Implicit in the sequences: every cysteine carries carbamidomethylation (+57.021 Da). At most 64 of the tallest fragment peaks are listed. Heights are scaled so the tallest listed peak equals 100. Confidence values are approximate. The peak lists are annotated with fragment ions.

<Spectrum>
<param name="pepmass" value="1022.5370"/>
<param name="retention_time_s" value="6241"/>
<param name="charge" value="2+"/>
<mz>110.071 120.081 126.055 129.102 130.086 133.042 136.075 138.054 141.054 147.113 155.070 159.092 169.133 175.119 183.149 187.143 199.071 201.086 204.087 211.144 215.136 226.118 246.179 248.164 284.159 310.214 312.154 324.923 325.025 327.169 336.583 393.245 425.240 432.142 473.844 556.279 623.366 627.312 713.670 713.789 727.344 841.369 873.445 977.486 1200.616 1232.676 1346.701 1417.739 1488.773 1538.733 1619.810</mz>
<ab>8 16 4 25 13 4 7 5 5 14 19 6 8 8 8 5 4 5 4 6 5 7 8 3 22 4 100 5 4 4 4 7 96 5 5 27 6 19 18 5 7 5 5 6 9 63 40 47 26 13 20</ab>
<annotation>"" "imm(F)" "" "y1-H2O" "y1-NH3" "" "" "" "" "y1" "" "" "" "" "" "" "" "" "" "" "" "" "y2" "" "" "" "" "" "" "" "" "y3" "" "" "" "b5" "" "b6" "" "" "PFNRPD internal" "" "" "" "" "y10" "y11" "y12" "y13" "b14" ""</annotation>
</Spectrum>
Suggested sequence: AQ[Ammonia-loss]LLM[Oxidation]AANPFNRPDLFVK - 0.35
Observed mass: 2043.059 Da

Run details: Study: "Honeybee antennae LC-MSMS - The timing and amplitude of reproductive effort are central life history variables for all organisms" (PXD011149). Sample source (organism): Apis mellifera. Enzyme: trypsin. Acquisition instrument: Q Exactive.